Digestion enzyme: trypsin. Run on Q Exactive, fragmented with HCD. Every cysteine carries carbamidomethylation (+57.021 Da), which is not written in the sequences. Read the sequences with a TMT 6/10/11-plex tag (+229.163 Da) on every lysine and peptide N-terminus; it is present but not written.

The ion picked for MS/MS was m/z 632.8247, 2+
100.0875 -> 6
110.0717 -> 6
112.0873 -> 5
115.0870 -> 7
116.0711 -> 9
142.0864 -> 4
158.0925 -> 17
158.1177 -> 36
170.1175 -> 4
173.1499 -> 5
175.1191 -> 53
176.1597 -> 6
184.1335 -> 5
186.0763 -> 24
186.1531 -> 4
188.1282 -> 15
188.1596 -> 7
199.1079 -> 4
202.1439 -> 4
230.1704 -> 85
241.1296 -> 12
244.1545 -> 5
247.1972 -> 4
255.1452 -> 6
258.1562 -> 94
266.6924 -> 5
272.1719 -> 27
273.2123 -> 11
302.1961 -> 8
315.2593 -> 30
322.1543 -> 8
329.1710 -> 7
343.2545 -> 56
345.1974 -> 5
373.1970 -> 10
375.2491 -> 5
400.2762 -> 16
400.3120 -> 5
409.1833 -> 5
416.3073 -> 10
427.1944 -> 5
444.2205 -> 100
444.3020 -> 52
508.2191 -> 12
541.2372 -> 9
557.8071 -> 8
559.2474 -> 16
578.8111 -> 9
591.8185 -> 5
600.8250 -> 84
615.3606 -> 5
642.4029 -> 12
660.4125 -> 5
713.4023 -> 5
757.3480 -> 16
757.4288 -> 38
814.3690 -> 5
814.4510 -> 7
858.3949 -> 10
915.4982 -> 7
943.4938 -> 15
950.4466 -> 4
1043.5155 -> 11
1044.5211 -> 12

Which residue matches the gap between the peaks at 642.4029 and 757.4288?
The gap amounts to 115.0259; the matching residue is asparagine (N) with deamidation at residue mass 115.0269.

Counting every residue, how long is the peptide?
9 residues long.

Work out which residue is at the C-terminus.
That is arginine (R).

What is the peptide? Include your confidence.
LTPTN(deam)GEM(ox)R, probability 99%

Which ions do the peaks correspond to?
175.1191  y1
322.1543  y2
508.2191  y4
343.2545  b1
444.3020  b2
642.4029  b4
757.4288  b5
814.4510  b6
943.4938  b7
158.0925  y1-17
258.1562  y2-64
444.2205  y4-64
559.2474  y5-64
757.3480  y7-64
858.3949  y8-64
315.2593  a1
416.3073  a2
915.4982  a7
600.8250  parent-64^2
112.0873  Imm-R-17
230.1704  cleaved tag

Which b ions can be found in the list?
b1, b2, b4, b5, b6 and b7.

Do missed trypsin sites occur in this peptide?
There are none.